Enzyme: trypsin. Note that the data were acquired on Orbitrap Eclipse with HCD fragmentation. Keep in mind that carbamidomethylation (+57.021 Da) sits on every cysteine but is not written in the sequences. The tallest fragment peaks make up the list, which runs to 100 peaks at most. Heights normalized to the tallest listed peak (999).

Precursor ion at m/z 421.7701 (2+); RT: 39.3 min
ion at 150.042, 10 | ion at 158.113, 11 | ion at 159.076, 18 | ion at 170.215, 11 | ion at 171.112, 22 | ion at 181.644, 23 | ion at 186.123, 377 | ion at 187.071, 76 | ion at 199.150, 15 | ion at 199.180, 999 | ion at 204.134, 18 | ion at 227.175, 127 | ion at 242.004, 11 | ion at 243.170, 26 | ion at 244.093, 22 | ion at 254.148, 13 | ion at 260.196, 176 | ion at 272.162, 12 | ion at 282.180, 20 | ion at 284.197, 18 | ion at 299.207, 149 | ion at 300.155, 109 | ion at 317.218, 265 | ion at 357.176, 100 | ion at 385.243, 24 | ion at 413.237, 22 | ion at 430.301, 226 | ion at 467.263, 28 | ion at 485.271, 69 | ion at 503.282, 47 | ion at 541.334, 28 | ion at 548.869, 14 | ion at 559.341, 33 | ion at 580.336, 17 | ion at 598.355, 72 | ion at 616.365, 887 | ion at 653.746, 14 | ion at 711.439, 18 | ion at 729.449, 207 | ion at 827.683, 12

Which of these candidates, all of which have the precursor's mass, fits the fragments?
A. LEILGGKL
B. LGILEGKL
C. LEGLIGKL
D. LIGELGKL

It is D, LIGELGKL.

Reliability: secure
Ions assigned:
199.18  a2
616.37  y6
186.12  int GK
317.22  y3
430.30  y4
729.45  y7
260.20  y2
299.21  y3-H2O
227.18  b2
300.16  int IGE
357.18  int GELG
187.07  int GE
598.36  y6-H2O
559.34  y5
541.33  y5-H2O
243.17  y2-NH3
385.24  a4
171.11  int IG
413.24  b4
159.08  int GE-CO
284.20  b3
711.44  b7